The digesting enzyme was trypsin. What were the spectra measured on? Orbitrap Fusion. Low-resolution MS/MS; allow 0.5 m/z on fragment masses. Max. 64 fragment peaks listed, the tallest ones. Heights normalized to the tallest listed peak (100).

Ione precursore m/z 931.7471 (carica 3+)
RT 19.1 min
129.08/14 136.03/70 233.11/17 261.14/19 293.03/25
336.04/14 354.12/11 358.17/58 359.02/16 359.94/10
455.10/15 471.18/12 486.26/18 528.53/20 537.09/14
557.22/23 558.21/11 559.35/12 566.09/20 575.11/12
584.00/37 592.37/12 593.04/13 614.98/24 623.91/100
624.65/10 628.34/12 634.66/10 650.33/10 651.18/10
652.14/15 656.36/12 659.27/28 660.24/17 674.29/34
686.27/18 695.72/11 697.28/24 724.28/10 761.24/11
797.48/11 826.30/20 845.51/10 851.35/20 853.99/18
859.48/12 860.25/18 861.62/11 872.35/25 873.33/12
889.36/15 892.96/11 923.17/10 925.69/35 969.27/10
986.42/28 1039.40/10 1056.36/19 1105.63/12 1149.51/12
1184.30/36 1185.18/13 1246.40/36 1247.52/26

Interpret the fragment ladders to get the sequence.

Charge 3+ and m/z 931.7471 put the neutral mass of the precursor at 2792.219 Da.

Reading from the C-terminal end, the y series starts at water plus a proton (19.018):
y2 261.14: +242.12 = a gap (could be E + L/I, or K/Q + N, in either order)
y3 358.17: +97.03 = P
y4 486.26: +128.09 = K/Q
y5 557.22: +70.96 = A
y6 686.27: +129.05 = E
y7 872.35: +186.08 = W
y8 986.42: +114.07 = N
y9 1149.51: +163.09 = Y
y10 1246.40: +96.89 = P
Beyond the last y ion, up to the whole peptide (MH+): 1546.83 = a stretch of undetermined residues

b ions, from the N-terminus, starting at a proton (1.007):
b? 354.12: +353.11 = a stretch of undetermined residues
b? 455.10: +100.98 = T
b? 584.00: +128.90 = E
b? 697.28: +113.28 = L/I
b? 826.30: +129.02 = E
b? 1056.36: +230.06 = a gap (could be D + D, or E + T, or M + V, in either order)
b? 1184.30: +127.94 = K/Q

Across the two ladders, b 1184.30 to the complement of y 1246.40: 363.53 = a stretch of undetermined residues

Partial sequence: {353.11}TELE{230.06}(K/Q){363.53}PYNWEA(K/Q)P{242.12}. Any L could be I.

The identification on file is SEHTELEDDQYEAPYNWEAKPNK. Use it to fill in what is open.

353.11 = SEH (calculated 353.134)
230.06 = DD (calculated 230.054)
363.53 = YEA (calculated 363.143)
242.12 = NK (calculated 242.138)
Its calculated mass is 2792.220 Da, and the precursor gives 2792.219.

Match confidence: 99%
Ions assigned:
| m/z | ion |
|---|---|
| 136.03 | imm Y |
| 261.14 | y2 |
| 336.04 | b3-H2O |
| 354.12 | b3 |
| 358.17 | y3 |
| 359.02 | y3 M+1 |
| 455.10 | b4 |
| 471.18 | b8^2+ |
| 486.26 | y4 |
| 528.53 | b9^2+ |
| 557.22 | y5 |
| 558.21 | y5 M+1 |
| 566.09 | b5-H2O |
| 584.00 | b5 |
| 623.91 | y10^2+ |
| 659.27 | y11^2+ |
| 674.29 | b11^2+ |
| 686.27 | y6 |
| 697.28 | b6 |
| 724.28 | y12^2+ |
| 826.30 | b7 |
| 872.35 | y7 |
| 873.33 | y7 M+1 |
| 925.69 | p-H2O^3+ |
| 986.42 | y8 |
| 1056.36 | b9 |
| 1105.63 | y18^2+ |
| 1149.51 | y9 |
| 1184.30 | b10 |
| 1185.18 | b10 M+1 |
| 1246.40 | y10 |
| 1247.52 | y10 M+1 |